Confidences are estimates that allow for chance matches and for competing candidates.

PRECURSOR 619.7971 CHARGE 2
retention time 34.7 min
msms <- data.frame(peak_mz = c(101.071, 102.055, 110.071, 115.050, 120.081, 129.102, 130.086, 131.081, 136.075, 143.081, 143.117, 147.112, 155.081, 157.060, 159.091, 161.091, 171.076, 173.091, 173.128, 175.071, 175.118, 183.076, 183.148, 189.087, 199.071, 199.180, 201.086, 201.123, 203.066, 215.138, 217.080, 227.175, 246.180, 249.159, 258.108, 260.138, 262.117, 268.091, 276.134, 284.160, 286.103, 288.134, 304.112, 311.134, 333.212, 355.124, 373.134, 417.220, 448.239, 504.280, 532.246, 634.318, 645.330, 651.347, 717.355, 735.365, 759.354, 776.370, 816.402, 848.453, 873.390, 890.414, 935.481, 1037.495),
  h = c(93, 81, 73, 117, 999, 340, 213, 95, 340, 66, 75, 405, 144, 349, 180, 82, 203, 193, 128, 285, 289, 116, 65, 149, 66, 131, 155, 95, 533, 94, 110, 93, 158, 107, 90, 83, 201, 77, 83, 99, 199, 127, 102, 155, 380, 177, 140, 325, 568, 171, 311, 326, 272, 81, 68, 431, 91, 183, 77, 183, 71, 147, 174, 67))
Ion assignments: y1+ at 147.11, y2+ at 246.18, y3+ at 333.21, y4+ at 448.24, y5+ at 634.32, y6+ at 735.37, y7+ at 848.45, y8+ at 935.48, b2+ at 203.07, b3+ at 304.11, y1-H2O+ at 129.10, y1-NH3+ at 130.09, y6-H2O+ at 717.36, b3-H2O+ at 286.10, b4-H2O+ at 373.13, a2+ at 175.07, W immonium at 159.09
Candidate: SDTSLTWN[+0.9840]SVK
Confidence: 0.99
Modified residues: deamidation on N8; Calculated monoisotopic mass: 1237.5826 Da; Intensity explained: 39%; Bonds covered: 9 of 10; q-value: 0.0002; Source protein: Lactotransferrin (LTF, P02788); Location: 463-473; Order not shown by the fragments: S1-D2

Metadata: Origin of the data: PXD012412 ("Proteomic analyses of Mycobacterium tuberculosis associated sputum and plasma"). The study's record names Mycobacterium tuberculosis and Homo sapiens. The digesting enzyme was trypsin. Precursors were fragmented using HCD; instrument: Q Exactive.